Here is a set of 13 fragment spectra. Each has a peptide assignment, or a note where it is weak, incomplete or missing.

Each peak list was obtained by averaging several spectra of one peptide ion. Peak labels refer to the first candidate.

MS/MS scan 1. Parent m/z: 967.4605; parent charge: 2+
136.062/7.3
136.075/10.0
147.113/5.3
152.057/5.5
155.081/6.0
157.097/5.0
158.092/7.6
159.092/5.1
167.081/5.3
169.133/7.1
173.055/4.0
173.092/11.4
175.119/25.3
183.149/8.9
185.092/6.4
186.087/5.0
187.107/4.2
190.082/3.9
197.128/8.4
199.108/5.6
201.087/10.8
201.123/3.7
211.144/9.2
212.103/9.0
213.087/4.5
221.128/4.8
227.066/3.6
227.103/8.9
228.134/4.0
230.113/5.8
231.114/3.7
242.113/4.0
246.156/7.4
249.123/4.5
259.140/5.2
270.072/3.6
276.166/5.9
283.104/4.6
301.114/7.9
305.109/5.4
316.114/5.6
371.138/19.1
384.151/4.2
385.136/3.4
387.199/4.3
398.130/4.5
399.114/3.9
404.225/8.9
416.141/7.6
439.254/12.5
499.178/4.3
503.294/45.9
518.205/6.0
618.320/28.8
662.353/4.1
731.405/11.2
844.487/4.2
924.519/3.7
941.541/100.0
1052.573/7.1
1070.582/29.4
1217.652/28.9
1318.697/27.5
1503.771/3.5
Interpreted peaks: [(175.119, "y1+ +R"), (276.166, "y2+ +T"), (404.225, "y3+ +Q"), (503.294, "y4+ +V"), (618.320, "y5+ +D"), (731.405, "y6+ +I"), (844.487, "y7+ +L"), (941.541, "y8+ +P"), (1070.582, "y9+ +E"), (1217.652, "y10+ +F"), (1318.697, "y11+ +T"), (1503.771, "y13+ +GQ"), (201.087, "b2+ +AE"), (316.114, "b3+ +D"), (158.092, "y1-NH3+"), (259.140, "y2-NH3+"), (387.199, "y3-NH3+"), (924.519, "y8-NH3+"), (1052.573, "y9-H2O+"), (173.092, "a2+"), (173.055, "internal-N(deam)G"), (183.149, "internal-PL-CO"), (186.087, "internal-GQ"), (199.108, "internal-EP-CO"), (211.144, "internal-PL"), (212.103, "internal-QT-H2O"), (221.128, "internal-TF-CO"), (227.103, "internal-EP"), (228.134, "internal-VQ"), (230.113, "internal-QT"), (231.114, "internal-TF-H2O"), (249.123, "internal-TF"), (301.114, "internal-N(deam)GQ"), (416.141, "internal-DN(deam)GQ"), (439.254, "internal-PLID")]
Top hit: AEDN(deam)GQTFEPLIDVQTR (prob. 0.99)
Cleavages seen: 14 of 16
Protein match: Probable multidrug ABC transporter permease YbhS (ybhS, P0AFQ2)

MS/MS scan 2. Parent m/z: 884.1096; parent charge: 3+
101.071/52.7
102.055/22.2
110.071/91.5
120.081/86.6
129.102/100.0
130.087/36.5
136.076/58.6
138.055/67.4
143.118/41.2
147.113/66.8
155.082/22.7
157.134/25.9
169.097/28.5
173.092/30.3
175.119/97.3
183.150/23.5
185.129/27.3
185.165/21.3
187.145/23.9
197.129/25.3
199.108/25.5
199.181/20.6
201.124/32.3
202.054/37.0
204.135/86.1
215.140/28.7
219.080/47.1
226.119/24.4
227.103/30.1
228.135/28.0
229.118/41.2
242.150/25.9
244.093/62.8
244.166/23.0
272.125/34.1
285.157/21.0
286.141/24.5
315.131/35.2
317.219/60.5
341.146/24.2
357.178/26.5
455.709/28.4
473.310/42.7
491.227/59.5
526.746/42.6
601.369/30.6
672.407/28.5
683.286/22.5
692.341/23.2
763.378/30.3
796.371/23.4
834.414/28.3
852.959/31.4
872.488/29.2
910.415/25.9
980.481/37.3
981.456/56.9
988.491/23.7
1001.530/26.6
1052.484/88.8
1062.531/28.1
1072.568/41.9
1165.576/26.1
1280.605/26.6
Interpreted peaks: [(147.113, "y1+ +K"), (204.135, "y2+ +G"), (317.219, "y3+ +I"), (473.310, "y5+ +GV"), (601.369, "y6+ +Q"), (672.407, "y7+ +A"), (872.488, "y9+ +AE"), (1001.530, "y10+ +E"), (1072.568, "y11+ +A"), (219.080, "b2+ +AM(ox)"), (683.286, "b6+"), (796.371, "b7+ +I"), (910.415, "b8+ +N"), (455.709, "b8++"), (981.456, "b9+ +A"), (491.227, "b9++"), (1052.484, "b10+ +A"), (526.746, "b10++"), (1165.576, "b11+ +I"), (1280.605, "b12+ +D"), (129.102, "y1-H2O+"), (130.087, "y1-NH3+"), (155.082, "b2-CH4SO+"), (988.491, "b10-CH4SO+"), (242.150, "internal-AVA"), (272.125, "internal-AEA"), (285.157, "internal-QGV"), (315.131, "internal-DQA"), (357.178, "internal-IDQ"), (692.341, "internal-PEHTIN"), (101.071, "imm(Q)"), (102.055, "imm(E)"), (110.071, "imm(H)")]
Top hit: AM(ox)PEHTINAAIDQAVAEAEAQGVIGK (prob. 0.99)
Cleavages seen: 17 of 25
Protein match: Pseudouridine-5'-phosphate glycosidase (psuG, P33025)

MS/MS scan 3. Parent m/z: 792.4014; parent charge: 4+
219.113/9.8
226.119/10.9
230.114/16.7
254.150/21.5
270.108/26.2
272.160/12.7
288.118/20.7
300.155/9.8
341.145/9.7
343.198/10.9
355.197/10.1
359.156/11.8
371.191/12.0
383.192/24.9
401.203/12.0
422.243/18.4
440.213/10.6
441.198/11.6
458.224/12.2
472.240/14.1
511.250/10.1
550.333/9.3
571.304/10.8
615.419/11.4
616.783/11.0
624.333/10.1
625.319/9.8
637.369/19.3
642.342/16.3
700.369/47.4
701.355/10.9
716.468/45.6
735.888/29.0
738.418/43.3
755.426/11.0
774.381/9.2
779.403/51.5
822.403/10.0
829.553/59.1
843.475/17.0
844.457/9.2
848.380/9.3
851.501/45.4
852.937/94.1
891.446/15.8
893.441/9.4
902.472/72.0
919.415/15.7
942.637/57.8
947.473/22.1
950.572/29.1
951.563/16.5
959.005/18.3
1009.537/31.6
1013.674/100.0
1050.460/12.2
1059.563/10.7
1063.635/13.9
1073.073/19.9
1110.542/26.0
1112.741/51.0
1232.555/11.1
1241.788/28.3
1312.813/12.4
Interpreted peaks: [(843.475, "y7+"), (422.243, "y7++"), (700.369, "y13++"), (735.888, "y14++ +A"), (779.403, "y15++ +S"), (852.937, "y16++ +F"), (902.472, "y17++ +V"), (959.005, "y18++ +I"), (1009.537, "y19++ +T"), (219.113, "b2+ +AF"), (848.380, "b8+"), (919.415, "b9+ +A"), (1050.460, "b10+ +M"), (1232.555, "b12-H2O+"), (300.155, "internal-ALD"), (371.191, "internal-DVGV")]
Top hit: AFTEAQAEAMVTIVFSAGAEALDVGVEQRR (prob. 0.90)
Cleavages seen: 12 of 29
Protein match: HTH-type transcriptional repressor FabR (fabR, P0ACU5)

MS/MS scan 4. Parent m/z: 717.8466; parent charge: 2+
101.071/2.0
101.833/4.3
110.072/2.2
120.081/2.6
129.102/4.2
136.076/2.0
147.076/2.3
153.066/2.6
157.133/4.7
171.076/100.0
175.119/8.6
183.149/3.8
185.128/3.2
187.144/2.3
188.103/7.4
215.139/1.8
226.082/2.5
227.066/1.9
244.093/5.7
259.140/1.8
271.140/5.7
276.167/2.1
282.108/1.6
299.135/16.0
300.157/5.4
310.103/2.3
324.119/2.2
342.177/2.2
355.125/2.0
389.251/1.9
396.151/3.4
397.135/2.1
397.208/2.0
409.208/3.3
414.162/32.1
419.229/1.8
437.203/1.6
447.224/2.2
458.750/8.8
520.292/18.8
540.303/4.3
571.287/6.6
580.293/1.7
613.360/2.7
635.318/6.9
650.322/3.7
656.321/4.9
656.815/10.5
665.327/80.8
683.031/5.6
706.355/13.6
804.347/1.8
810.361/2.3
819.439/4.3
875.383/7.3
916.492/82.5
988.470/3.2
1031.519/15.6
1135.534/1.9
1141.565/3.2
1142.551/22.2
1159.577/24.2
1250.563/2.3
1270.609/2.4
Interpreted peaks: [(147.076, "y1+ +Q"), (804.347, "y6+"), (875.383, "y7+ +A"), (988.470, "y8+ +I"), (1135.534, "y9+ +F"), (1250.563, "y10+ +D"), (185.128, "b2+ +AL"), (300.157, "b3+ +D"), (447.224, "b4+ +F"), (916.492, "b8+"), (458.750, "b8++"), (1159.577, "b10+ +EN"), (580.293, "b10++"), (1141.565, "b10-H2O+"), (1142.551, "b10-NH3+"), (571.287, "b10-H2O++"), (1270.609, "b11-H2O+"), (157.133, "a2+"), (419.229, "a4+"), (101.071, "imm(Q)"), (120.081, "imm(F)")]
Top hit: ALDFIAERENQ(deam)Q (prob. 0.65) / ALDFIAERENQQ(deam) (prob. 0.30)
Protein match: Glutamate--tRNA ligase (gltX, P04805)

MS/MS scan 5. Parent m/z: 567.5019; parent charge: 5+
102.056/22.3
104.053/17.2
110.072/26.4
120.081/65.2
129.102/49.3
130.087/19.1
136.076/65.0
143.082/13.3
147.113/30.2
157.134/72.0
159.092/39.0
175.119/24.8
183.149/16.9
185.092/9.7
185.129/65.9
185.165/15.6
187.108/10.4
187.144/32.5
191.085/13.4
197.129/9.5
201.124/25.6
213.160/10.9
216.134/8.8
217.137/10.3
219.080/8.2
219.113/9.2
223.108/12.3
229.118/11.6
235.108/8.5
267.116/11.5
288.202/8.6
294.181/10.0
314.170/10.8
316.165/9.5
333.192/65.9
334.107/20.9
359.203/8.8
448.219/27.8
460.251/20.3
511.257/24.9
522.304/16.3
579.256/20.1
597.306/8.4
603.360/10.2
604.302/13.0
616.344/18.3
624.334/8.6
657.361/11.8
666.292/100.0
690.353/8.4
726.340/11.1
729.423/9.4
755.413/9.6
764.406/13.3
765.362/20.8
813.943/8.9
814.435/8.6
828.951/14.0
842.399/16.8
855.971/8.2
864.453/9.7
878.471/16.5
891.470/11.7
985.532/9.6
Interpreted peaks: [(147.113, "y1+ +K"), (333.192, "y2+ +W"), (448.219, "y3+ +D"), (579.256, "y4+ +M"), (666.292, "y5+ +S"), (765.362, "y6+ +V"), (604.302, "y10++"), (597.306, "y15+++"), (185.129, "b2+ +AL"), (314.170, "b3+ +E"), (813.943, "b15++"), (985.532, "b18++ +TIE"), (657.361, "b18+++"), (129.102, "y1-H2O+"), (130.087, "y1-NH3+"), (316.165, "y2-NH3+"), (764.406, "y13-H2O++"), (157.134, "a2+"), (185.092, "internal-PS"), (187.108, "internal-VS"), (191.085, "internal-SM-CO"), (201.124, "internal-EV-CO"), (216.134, "internal-SK"), (219.080, "internal-SM"), (229.118, "internal-EV"), (334.107, "internal-SMD"), (102.056, "imm(E)"), (104.053, "imm(M)"), (110.072, "imm(H)"), (159.092, "imm(W)"), (814.435, "b15++ isotope")]
Top hit: ALEPSKPLAHDEKPITIEVVSMDWK (prob. 0.90)
Cleavages seen: 11 of 24
Protein match: Cytochrome bo(3) ubiquinol oxidase subunit 2 (cyoA, P0ABJ1)

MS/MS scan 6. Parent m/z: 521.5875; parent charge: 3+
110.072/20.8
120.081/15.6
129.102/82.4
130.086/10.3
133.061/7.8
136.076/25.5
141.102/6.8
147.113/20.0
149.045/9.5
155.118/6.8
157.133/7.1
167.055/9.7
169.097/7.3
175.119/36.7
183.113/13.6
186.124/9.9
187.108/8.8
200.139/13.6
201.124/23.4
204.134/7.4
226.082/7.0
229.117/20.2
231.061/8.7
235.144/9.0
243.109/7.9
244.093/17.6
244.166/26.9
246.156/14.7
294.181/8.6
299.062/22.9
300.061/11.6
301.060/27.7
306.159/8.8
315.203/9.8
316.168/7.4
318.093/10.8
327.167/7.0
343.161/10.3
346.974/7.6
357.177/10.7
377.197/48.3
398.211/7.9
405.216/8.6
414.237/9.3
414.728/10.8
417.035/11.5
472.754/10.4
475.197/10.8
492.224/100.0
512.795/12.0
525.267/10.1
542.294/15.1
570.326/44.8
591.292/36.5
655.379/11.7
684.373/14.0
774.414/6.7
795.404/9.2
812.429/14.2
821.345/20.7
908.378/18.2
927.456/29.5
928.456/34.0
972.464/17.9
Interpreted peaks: [(175.119, "y1+ +R"), (306.159, "y2+ +M"), (377.197, "y3+ +A"), (492.224, "y4+ +N(deam)"), (591.292, "y5+ +V"), (821.345, "y7+ +N(deam)D"), (908.378, "y8+ +S"), (200.139, "b2+ +AK"), (414.237, "b4+ +VD"), (542.294, "b5+ +Q"), (655.379, "b6+ +L"), (972.464, "b9+ +SN(deam)D"), (475.197, "y4-NH3+"), (183.113, "b2-NH3+"), (141.102, "b3-H2O++"), (525.267, "b5-NH3+"), (318.093, "internal-SN(deam)D"), (343.161, "internal-VDQ"), (357.177, "internal-DQL")]
Top hit: AKVDQLSN(deam)DVN(deam)AMR (prob. 0.99)
Cleavages seen: 10 of 13
Protein match: Major outer membrane lipoprotein Lpp (lpp, P69776)

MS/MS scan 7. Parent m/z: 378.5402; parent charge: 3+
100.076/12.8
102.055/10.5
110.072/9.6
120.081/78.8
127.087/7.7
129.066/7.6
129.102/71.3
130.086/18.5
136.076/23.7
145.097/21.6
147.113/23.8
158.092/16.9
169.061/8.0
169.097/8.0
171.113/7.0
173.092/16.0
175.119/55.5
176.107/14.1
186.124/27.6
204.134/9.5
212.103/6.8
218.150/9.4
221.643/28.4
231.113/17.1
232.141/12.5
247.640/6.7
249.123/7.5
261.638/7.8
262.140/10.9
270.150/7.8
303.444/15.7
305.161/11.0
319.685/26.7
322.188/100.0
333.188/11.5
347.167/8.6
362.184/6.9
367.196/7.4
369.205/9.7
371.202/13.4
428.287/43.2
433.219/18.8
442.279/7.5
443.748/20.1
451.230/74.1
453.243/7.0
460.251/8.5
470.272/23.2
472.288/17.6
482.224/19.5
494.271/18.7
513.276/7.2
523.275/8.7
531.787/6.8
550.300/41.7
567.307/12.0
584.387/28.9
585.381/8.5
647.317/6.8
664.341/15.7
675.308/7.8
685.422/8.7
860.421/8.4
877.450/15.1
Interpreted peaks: [(175.119, "y1+ +R"), (322.188, "y2+ +F"), (451.230, "y3+ +E"), (550.300, "y4+ +V"), (664.341, "y5+ +N"), (877.450, "y7+ +NV"), (531.787, "y9++ +GK"), (129.066, "b2+ +AG"), (371.202, "b4+ +KN"), (470.272, "b5+ +V"), (158.092, "y1-NH3+"), (305.161, "y2-NH3+"), (433.219, "y3-H2O+"), (647.317, "y5-NH3+"), (860.421, "y7-NH3+"), (494.271, "y8-H2O++"), (523.275, "y9-NH3++"), (120.081, "b3-H2O++"), (453.243, "b5-NH3+"), (333.188, "b7-H2O++"), (442.279, "a5+"), (567.307, "prec++"), (186.124, "internal-GK"), (102.055, "imm(E)")]
Top hit: AGKNVNVEFR (prob. 0.99)
Cleavages seen: 9 of 9
Protein match: Inhibitor of g-type lysozyme (pliG, P76002)

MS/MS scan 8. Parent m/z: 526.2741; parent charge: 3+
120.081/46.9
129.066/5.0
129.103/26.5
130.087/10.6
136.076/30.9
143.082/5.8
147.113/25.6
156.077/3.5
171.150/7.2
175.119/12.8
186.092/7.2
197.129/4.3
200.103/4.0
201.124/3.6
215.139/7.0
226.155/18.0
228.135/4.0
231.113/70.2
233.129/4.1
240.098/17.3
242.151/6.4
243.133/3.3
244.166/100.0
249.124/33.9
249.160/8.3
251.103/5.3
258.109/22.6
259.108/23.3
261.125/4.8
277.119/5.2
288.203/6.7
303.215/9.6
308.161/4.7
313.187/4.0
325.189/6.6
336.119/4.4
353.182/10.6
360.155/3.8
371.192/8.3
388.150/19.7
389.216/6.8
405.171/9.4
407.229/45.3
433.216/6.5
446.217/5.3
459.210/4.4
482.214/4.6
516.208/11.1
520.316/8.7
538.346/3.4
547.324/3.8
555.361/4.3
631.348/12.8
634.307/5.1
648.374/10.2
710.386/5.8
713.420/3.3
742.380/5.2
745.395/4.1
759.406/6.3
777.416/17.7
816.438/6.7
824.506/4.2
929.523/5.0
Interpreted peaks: [(175.119, "y1+ +R"), (303.215, "y2+ +K"), (631.348, "y5+ +NVD"), (745.395, "y6+ +N"), (816.438, "y7+ +A"), (929.523, "y8+ +L"), (143.082, "b2+ +AA"), (258.109, "b3+ +D"), (240.098, "b3-H2O+"), (136.076, "imm(Y)")]
Top hit: AADYGAVLANNVDKR (prob. 0.99)
Cleavages seen: 8 of 14

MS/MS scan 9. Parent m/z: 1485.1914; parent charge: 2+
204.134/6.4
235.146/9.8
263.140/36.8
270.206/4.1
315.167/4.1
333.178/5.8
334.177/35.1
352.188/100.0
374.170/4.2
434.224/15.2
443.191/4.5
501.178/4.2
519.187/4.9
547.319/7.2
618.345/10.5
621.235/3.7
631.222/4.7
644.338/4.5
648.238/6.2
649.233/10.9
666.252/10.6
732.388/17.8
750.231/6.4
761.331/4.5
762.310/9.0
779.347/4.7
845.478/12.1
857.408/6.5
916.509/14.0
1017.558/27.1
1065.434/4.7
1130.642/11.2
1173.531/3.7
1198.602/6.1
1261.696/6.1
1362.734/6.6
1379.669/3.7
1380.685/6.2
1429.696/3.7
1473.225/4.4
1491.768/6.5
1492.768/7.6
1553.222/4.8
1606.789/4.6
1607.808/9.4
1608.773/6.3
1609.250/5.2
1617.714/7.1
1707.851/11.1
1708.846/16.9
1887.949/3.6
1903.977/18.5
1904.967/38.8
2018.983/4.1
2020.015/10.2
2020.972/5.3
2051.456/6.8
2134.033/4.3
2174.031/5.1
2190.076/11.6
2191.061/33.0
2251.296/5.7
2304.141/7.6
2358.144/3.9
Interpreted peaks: [(204.134, "y2+ +GK"), (333.178, "y3+ +E"), (434.224, "y4+ +T"), (547.319, "y5+ +L"), (618.345, "y6+ +A"), (732.388, "y7+ +N"), (845.478, "y8+ +L"), (916.509, "y9+ +A"), (1017.558, "y10+ +T"), (1130.642, "y11+ +I"), (1261.696, "y12+ +M"), (1362.734, "y13+ +T"), (1491.768, "y14+ +E"), (1606.789, "y15+ +D"), (1707.851, "y16+ +T"), (1903.977, "y18+ +PV"), (2018.983, "y19+ +D"), (2134.033, "y20+ +N(deam)"), (2191.061, "y21+ +G"), (2304.141, "y22+ +I"), (519.187, "b5+"), (666.252, "b6+ +F"), (779.347, "b7+ +I"), (315.167, "y3-H2O+"), (2174.031, "y21-NH3+"), (501.178, "b5-H2O+"), (648.238, "b6-H2O+"), (649.233, "b6-NH3+"), (761.331, "b7-H2O+"), (762.310, "b7-NH3+"), (1492.768, "y14+ isotope"), (1708.846, "y16+ isotope"), (1904.967, "y18+ isotope")]
Top hit: ADNSMFIGN(deam)DPVTDETMITALNALTEGK (prob. 0.99)
Cleavages seen: 21 of 27
Protein match: Biopolymer transport protein ExbD (exbD, P0ABV2)

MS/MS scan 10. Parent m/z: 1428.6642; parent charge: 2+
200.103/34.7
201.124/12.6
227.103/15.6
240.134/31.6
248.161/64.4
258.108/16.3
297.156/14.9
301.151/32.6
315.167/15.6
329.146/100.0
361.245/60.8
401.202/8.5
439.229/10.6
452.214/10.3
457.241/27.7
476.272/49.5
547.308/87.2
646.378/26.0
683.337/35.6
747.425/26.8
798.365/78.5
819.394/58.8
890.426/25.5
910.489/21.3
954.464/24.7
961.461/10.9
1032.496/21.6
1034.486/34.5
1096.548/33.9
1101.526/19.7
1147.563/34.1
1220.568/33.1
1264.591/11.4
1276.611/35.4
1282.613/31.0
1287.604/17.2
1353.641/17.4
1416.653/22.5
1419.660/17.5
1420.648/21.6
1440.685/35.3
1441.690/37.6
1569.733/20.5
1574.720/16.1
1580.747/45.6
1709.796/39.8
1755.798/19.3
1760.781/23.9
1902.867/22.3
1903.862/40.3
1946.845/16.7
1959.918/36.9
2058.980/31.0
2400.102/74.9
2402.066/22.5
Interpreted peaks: [(248.161, "y2+ +TK"), (361.245, "y3+ +I"), (476.272, "y4+ +D"), (547.308, "y5+ +A"), (646.378, "y6+ +V"), (747.425, "y7+ +T"), (910.489, "y8+ +Y"), (1096.548, "y10+ +GE"), (1282.613, "y12+ +GE"), (1353.641, "y13+ +A"), (1440.685, "y14+ +S"), (1569.733, "y15+ +E"), (1755.798, "y16+ +W"), (1902.867, "y17+ +F"), (2058.980, "y19+ +GV"), (2400.102, "y22+ +PEN(deam)"), (1264.591, "y23++ +K"), (200.103, "b3+ +AAG"), (329.146, "b4+ +E"), (457.241, "b5+ +K"), (683.337, "b7+ +PE"), (798.365, "b8+ +N(deam)"), (954.464, "b10+ +GV"), (1101.526, "b11+ +F"), (1287.604, "b12+ +W"), (1416.653, "b13+ +E"), (1574.720, "b15+ +SA"), (1760.781, "b17+ +GE"), (1946.845, "b19+ +GE"), (439.229, "b5-H2O+"), (301.151, "a4+"), (1419.660, "prec-H2O++"), (201.124, "internal-TV"), (227.103, "internal-PE"), (258.108, "internal-AGE"), (297.156, "internal-GEK-H2O"), (315.167, "internal-GEK"), (401.202, "internal-ADIT"), (1441.690, "y14+ isotope"), (1903.862, "y17+ isotope")]
Top hit: AAGEKPEN(deam)GVFWESAGEGEYTVADITK (prob. 0.99)
Cleavages seen: 19 of 26
Protein match: Chaperone protein HtpG (htpG, P0A6Z3)

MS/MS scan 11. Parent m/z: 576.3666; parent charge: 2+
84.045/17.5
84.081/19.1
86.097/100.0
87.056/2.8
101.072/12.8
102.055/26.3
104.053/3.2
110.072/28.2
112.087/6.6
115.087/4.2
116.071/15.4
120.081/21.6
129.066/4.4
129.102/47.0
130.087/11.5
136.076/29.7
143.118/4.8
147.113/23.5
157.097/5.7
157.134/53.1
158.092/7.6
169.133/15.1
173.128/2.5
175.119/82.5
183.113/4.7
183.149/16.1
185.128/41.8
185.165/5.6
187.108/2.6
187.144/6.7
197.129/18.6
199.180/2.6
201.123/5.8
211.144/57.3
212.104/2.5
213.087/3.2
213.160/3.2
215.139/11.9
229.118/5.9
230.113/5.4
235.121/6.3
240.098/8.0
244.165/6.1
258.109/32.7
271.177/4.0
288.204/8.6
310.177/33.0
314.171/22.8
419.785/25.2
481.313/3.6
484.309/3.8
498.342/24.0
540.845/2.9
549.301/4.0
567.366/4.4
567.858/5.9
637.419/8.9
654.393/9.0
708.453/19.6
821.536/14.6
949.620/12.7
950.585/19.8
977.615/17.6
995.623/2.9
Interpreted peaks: [(175.119, "y1+ +R"), (288.204, "y2+ +L"), (498.342, "y4+ +PL"), (419.785, "y7++ +LAR"), (484.309, "y8++ +E"), (540.845, "y9++ +L"), (185.128, "b2+ +AL"), (314.171, "b3+ +E"), (654.393, "b6+ +LAR"), (977.615, "b9+ +PLL"), (158.092, "y1-NH3+"), (271.177, "y2-NH3+"), (481.313, "y4-NH3+"), (637.419, "y5-NH3+"), (708.453, "y6-NH3+"), (821.536, "y7-NH3+"), (950.585, "y8-NH3+"), (157.134, "a2+"), (949.620, "a9+"), (567.366, "prec-H2O++"), (567.858, "prec-NH3++"), (183.149, "internal-PL-CO"), (211.144, "internal-PL"), (84.045, "imm(E-H2O)"), (86.097, "imm(L/I)"), (102.055, "imm(E)"), (112.087, "imm(R-NH3)")]
Top hit: ALELARPLLR (prob. 0.99)
Cleavages seen: 6 of 9
Protein match: Apolipoprotein N-acyltransferase (lnt, P23930)

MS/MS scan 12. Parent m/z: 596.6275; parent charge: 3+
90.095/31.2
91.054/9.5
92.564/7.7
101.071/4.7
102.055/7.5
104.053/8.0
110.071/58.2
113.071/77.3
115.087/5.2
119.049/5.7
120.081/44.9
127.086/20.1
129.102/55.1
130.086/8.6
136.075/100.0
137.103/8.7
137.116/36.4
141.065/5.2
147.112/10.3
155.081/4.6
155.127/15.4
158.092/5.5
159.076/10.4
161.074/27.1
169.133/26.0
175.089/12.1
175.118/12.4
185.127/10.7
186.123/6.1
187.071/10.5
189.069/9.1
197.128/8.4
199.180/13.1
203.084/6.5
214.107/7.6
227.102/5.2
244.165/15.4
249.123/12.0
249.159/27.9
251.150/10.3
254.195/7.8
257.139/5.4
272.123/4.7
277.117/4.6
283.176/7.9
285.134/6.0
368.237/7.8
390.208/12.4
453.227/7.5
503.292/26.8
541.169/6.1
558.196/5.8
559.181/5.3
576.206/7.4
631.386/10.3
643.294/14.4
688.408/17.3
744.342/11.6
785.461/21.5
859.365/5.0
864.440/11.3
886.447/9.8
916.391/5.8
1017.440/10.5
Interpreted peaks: [(175.118, "y1+ +R"), (390.208, "y3+ +QS"), (503.292, "y4+ +I"), (631.386, "y5+ +K"), (688.408, "y6+ +G"), (785.461, "y7+ +P"), (203.084, "b2+ +AM"), (453.227, "b4+ +LH"), (643.294, "b11++"), (158.092, "y1-NH3+"), (175.089, "a2+"), (283.176, "internal-PGK"), (101.071, "imm(Q)"), (102.055, "imm(E)"), (104.053, "imm(M)"), (110.071, "imm(H)"), (120.081, "imm(F)")]
Top hit: AMLHFC(cam)ENPGKIQSR (prob. 0.99)
Cleavages seen: 8 of 14
Protein match: Aerobic respiration control protein ArcA (arcA, P0A9Q1)

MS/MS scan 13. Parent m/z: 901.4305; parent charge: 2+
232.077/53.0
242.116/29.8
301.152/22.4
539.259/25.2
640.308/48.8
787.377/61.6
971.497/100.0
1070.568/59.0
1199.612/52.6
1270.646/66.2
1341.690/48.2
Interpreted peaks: [(539.259, "y4+"), (640.308, "y5+ +T"), (787.377, "y6+ +F"), (971.497, "y8+ +AL"), (1070.568, "y9+ +V"), (1199.612, "y10+ +E"), (1270.646, "y11+ +A"), (1341.690, "y12+ +A"), (232.077, "b2+ +AC(cam)"), (301.152, "internal-TQA")]
Top hit: AC(cam)TQAAEVALFTYNSR (prob. 0.99)
Cleavages seen: 9 of 15
Protein match: Uncharacterized protein YaeQ (yaeQ, P0AA97)

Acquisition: Sample origin: Escherichia coli. Ion dissociation was performed by HCD.